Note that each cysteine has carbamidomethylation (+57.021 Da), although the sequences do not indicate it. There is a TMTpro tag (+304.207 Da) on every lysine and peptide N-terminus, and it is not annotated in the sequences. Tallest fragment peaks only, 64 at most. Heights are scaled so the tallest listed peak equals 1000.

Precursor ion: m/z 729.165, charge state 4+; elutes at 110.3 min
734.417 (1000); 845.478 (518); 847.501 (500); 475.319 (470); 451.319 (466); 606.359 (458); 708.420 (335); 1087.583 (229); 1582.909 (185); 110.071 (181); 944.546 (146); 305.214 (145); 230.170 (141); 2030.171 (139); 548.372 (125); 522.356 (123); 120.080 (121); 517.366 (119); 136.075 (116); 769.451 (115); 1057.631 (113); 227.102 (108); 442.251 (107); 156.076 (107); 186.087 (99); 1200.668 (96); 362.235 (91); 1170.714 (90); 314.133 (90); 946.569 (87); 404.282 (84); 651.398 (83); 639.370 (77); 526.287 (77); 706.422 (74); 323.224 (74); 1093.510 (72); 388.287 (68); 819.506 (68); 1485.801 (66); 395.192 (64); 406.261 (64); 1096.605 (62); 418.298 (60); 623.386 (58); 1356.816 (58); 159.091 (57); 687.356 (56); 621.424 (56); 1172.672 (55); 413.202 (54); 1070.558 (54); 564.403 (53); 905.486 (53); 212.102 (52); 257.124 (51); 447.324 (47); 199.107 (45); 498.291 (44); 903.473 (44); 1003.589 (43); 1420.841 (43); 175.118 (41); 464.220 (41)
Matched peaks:
- y1, 451.319
- y2, 522.356
- y3, 651.398
- y4, 708.420
- y5, 845.478
- y6, 944.546
- y7, 1057.631
- y8, 1170.714
- y10, 1356.816
- y12, 1582.909
- b1, 362.235
- b2, 475.319
- b3, 606.359
- b4, 734.417
- b5, 847.501
- b6, 946.569
- b7, 1003.589
- a2, 447.324
- a4, 706.422
- a5, 819.506
- internal GQ, 186.087
- internal EP-CO, 199.107
- internal EP, 227.102
- internal GQA, 257.124
- internal PES, 314.133
- internal PESV, 413.202
- internal PESVL, 526.287
- internal PESVLL, 639.370
- imm. H, 110.071
- whole tag, 305.214
Candidate: GIMQLVGQAEPESVLLVHGEAK - very strong, 99%
Modifications: only the fixed ones
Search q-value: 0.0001
Source protein: Integrator complex subunit 11 (Ints11, Q9CWS4)
Order not fixed by the main ion series: Q8-E10, P11-E12, S13-V14

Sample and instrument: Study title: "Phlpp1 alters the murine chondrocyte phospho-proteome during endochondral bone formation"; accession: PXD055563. The specimen is from Mus musculus. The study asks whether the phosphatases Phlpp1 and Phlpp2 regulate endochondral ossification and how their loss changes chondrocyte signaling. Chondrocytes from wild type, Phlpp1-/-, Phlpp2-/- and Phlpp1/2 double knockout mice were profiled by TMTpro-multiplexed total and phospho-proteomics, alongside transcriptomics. Conditions of this sample: material: chondrocytes; extract: total protein (unenriched); fraction: 10. Cleaved with trypsin. The instrument used was Orbitrap Fusion Lumos.